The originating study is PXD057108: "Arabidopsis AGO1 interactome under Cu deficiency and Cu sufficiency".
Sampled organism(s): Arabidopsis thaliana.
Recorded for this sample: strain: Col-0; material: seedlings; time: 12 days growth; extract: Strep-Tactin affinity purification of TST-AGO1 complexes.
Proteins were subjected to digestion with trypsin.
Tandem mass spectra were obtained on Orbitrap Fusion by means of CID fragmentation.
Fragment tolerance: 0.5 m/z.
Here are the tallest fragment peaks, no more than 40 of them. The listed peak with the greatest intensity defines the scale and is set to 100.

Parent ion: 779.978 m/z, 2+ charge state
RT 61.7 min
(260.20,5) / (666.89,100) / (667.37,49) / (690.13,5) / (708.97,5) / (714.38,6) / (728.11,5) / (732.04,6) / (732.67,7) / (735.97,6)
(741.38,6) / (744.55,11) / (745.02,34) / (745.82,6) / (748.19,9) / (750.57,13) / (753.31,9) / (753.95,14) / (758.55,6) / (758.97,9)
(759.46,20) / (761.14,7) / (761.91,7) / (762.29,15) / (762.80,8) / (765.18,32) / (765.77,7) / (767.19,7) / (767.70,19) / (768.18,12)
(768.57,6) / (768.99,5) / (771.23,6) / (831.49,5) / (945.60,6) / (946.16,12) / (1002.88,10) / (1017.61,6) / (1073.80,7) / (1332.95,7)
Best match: ILPIYKEVITELK
Estimated probability: 0.90
Calculated mass: 1557.9382 Da | Matched intensity: 24% | Cleavages seen: 3 of 12 | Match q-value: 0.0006 | Precursor neutral mass: 1557.941 Da
Ion assignments: y2 at 260.20; y11^2+ at 666.89; y12-18^2+ at 714.38; y7 at 831.49; y11 at 1332.95